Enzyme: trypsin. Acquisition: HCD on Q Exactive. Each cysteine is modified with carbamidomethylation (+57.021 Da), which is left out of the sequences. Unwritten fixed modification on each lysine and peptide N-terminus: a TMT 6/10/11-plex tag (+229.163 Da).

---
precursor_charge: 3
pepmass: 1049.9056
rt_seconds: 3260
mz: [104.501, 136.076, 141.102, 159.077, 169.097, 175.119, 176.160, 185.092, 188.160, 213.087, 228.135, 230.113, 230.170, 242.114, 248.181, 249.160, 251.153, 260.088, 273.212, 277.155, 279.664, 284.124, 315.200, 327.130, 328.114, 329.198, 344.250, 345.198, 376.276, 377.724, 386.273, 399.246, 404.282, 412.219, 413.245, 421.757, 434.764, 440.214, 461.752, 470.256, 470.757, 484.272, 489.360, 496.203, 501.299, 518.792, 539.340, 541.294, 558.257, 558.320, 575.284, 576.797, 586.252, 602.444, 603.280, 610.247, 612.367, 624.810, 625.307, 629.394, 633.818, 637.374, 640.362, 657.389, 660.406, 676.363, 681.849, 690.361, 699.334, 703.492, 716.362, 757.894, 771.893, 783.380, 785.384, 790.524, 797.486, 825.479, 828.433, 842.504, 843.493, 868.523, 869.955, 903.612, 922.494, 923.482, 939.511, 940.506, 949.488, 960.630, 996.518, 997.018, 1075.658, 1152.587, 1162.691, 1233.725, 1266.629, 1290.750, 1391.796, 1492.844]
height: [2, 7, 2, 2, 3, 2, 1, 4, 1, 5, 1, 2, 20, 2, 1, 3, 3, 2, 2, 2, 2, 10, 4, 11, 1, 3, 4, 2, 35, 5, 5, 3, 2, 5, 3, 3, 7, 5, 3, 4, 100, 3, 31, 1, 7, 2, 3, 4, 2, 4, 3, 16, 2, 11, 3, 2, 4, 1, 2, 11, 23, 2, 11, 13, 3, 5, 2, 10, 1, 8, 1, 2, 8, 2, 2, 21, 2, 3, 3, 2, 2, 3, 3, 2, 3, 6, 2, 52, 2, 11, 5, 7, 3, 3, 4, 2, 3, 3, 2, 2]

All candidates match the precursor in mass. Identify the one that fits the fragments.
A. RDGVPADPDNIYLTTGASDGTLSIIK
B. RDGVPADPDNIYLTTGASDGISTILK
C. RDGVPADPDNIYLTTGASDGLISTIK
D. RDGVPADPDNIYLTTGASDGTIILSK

Choice B, RDGVPADPDNIYLTTGASDGISTILK.

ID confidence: 99%
Identified fragments: y1 at 376.276, y2 at 489.360, y3 at 602.444, y4 at 703.492, y5 at 790.524, y6 at 903.612, y7 at 960.630, y8 at 1075.658, y9 at 1162.691, y10 at 1233.725, y11 at 1290.750, y12 at 1391.796, y13 at 1492.844, b1 at 386.273, b2 at 501.299, b2 2+ at 251.153, b3 at 558.320, b3 2+ at 279.664, b4 at 657.389, b4 2+ at 329.198, b5 2+ at 377.724, b6 at 825.479, b6 2+ at 413.245, b7 at 940.506, b7 2+ at 470.757, b9 at 1152.587, b9 2+ at 576.797, b10 at 1266.629, b10 2+ at 633.818, b11 2+ at 690.361, b12 2+ at 771.893, b13 2+ at 828.433, b2-NH3 at 484.272, b3-NH3 at 541.294, b4-NH3 at 640.362, b7-H2O at 922.494, b7-NH3 at 923.482, b7-H2O 2+ at 461.752, b10-H2O 2+ at 624.810, b10-NH3 2+ at 625.307, b11-NH3 2+ at 681.849, b14-H2O 2+ at 869.955, b16-NH3 2+ at 949.488, a4 at 629.394, a6 at 797.486, int(PA-CO) at 141.102, int(TG) at 159.077, int(PA) at 169.097, int(DP-CO) at 185.092, int(DP) at 213.087, int(NI) at 228.135, int(TGA) at 230.113, int(IY-CO) at 249.160, int(SDG) at 260.088, int(IY) at 277.155, int(PAD) at 284.124, int(PDN) at 327.130, int(DPD) at 328.114, int(PDNI) at 440.214, int(PADPD) at 496.203, int(PDNIY) at 603.280, int(PADPDN) at 610.247, int(PDNIYL) at 716.362, imm. Y at 136.076, whole tag at 230.170